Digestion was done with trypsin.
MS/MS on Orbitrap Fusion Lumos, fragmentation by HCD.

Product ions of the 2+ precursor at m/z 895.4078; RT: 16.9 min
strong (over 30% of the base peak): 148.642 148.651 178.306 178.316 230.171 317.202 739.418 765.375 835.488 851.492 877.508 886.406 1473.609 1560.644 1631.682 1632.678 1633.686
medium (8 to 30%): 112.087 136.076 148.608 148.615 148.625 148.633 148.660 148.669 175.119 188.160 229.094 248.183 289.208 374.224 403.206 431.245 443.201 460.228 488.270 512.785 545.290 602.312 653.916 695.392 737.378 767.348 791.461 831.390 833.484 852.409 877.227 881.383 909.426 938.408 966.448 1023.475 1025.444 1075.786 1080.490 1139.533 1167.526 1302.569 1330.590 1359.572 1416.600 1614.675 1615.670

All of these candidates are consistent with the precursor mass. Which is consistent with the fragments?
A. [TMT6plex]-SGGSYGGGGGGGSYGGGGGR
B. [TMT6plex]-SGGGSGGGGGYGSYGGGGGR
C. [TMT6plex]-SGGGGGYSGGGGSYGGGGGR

Best fit: C
Totals of matched b and y ions: 20 for A, 17 for B and 25 for C.

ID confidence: very high
Peak identities: 112.087 [imm. R-NH3], 136.076 [imm. Y], 175.119 [y1], 229.094 [internal GGGG], 230.171 [whole tag], 289.208 [a1], 317.202 [b1], 374.224 [b2], 403.206 [y5], 431.245 [b3], 443.201 [y6-NH3], 460.228 [y6], 488.270 [b4], 545.290 [b5], 602.312 [b6], 737.378 [a7], 765.375 [b7], 767.348 [y9], 852.409 [b8], 881.383 [y11], 886.406 [prec-H2O++], 909.426 [b9], 938.408 [y12], 966.448 [b10], 1023.475 [b11], 1025.444 [y13], 1080.490 [b12], 1139.533 [a13], 1167.526 [b13], 1302.569 [y16], 1330.590 [b14], 1359.572 [y17], 1416.600 [y18], 1473.609 [y19]